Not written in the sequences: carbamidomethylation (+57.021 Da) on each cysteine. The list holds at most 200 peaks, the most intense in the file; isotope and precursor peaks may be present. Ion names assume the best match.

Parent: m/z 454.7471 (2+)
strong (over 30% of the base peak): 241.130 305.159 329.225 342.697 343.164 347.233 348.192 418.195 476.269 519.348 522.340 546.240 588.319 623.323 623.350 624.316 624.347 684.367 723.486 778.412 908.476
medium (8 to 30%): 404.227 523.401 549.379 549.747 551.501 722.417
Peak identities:
347.233  y3
476.269  y4
623.350  y5
722.417  y6
Best hit: WVFELSK
Conf.: 99%
Modifications: none; Chemical formula: C45H65N9O11; Calculated mass: 907.4804 Da; Explained intensity: 17%; Bond coverage: 4 of 6; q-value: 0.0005; Protein match: Phosphate-selective porin O and P (SAMN05444388_10386, A0A1M5KI88); Taxon: Flavobacterium johnsoniae; Observed mass: 907.480 Da; Stretches of unproven order: L5-K7

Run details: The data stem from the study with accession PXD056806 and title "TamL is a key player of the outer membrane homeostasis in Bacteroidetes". The sample derives from Flavobacterium johnsoniae. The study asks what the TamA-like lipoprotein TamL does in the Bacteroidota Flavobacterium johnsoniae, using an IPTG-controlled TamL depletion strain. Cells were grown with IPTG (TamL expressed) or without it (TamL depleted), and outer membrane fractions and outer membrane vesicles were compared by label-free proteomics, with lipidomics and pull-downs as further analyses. Digestion: trypsin. Analysis was carried out on timsTOF Pro.